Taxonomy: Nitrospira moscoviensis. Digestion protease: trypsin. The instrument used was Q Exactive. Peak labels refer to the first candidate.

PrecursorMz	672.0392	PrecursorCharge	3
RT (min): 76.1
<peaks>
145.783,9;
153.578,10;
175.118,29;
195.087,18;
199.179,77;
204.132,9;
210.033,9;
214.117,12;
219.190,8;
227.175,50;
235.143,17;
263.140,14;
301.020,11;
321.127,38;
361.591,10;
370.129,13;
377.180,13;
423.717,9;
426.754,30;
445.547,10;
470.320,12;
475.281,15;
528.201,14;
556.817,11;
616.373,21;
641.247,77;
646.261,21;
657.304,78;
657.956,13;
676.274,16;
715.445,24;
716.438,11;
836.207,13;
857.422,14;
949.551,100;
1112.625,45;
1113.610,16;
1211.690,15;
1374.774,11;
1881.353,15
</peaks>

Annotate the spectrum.
y(1) 175.12, y(6) 616.37, y(7) 715.45, y(8)^2 426.75, y(9) 949.55, y(9)^2 475.28, y(10) 1112.63, y(10)^2 556.82, y(11) 1211.69, y(12) 1374.77, b(2) 227.18, a(2) 199.18, int(GGV) 214.12, int(VY-CO) 235.14, int(VY) 263.14, int(GGVY) 377.18

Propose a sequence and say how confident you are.
1) LLAEGGVYVYPHVGGLLTR, 99%

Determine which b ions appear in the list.
b2.

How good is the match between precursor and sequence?
Theoretical m/z = 672.0422, thus error = -4.5 ppm.

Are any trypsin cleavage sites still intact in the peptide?
No site was missed.